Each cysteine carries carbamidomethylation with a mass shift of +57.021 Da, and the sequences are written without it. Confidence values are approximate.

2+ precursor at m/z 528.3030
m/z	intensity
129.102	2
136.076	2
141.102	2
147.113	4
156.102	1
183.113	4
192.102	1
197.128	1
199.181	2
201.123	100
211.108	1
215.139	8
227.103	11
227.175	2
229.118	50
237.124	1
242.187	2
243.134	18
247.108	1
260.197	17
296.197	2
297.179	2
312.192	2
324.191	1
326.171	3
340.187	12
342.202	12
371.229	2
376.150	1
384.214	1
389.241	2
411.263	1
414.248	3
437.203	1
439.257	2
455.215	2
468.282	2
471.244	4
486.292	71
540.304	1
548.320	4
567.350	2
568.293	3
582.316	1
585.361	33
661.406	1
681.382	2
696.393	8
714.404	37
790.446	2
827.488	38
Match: DLLEVPEIK, very high, 99%
Mods: none; Elemental formula: C48H82N10O16; Calculated mass: 1054.5910 Da; Precursor error: +0.4 ppm; Intensity explained: 92%; Backbone bonds with an ion: 7 of 8; Precursor neutral mass: 1054.591 Da; Stretches of unproven order: D1-L2
Matched peaks:
| m/z | ion |
|---|---|
| 129.10 | y1-18 |
| 147.11 | y1 |
| 197.13 | internal VP |
| 199.18 | internal LL-28 |
| 201.12 | a2 |
| 211.11 | b2-18 |
| 215.14 | internal LE-28 |
| 227.10 | internal PE |
| 227.18 | internal LL |
| 229.12 | b2 |
| 242.19 | y2-18 |
| 243.13 | internal LE |
| 260.20 | y2 |
| 324.19 | b3-18 |
| 326.17 | internal EVP |
| 340.19 | internal PEI |
| 342.20 | b3 |
| 371.23 | y3-18 |
| 389.24 | y3 |
| 414.25 | y7^2 |
| 439.26 | internal LEVP |
| 455.22 | internal EVPE |
| 468.28 | y4-18 |
| 471.24 | b4 |
| 486.29 | y4 |
| 567.35 | y5-18 |
| 585.36 | y5 |
| 696.39 | y6-18 |
| 714.40 | y6 |
| 827.49 | y7 |

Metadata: Recorded for this sample: run type: standard. Which fragmentation method? HCD. These are synthetic peptides, not a digest.